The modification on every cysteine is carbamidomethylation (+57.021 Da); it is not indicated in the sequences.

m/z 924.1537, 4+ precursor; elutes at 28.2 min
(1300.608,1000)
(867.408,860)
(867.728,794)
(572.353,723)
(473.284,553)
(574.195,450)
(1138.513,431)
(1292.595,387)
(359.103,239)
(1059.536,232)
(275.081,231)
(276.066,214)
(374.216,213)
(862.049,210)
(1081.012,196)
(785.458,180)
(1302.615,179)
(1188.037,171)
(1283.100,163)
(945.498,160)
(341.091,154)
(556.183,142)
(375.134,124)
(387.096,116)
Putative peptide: ESCNTQDCVPEVDENCKDKYYNCNVVVQAR
ID confidence: 60%
Could also be: none
Precursor neutral mass: 3692.586 Da
Peak identities:
- 1300.608: y21(2+)
- 867.408: y21(3+)
- 572.353: y5
- 473.284: y4
- 574.195: b5-H2O
- 359.103: b3-H2O
- 1059.536: y9
- 275.081: CN internal
- 276.066: DC internal
- 374.216: y3
- 785.458: y7
- 945.498: y8
- 375.134: DCV internal

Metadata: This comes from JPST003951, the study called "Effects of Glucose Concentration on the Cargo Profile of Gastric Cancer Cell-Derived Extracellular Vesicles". The sample was taken from Mus musculus. Cleavage enzyme: trypsin. Run on Q Exactive.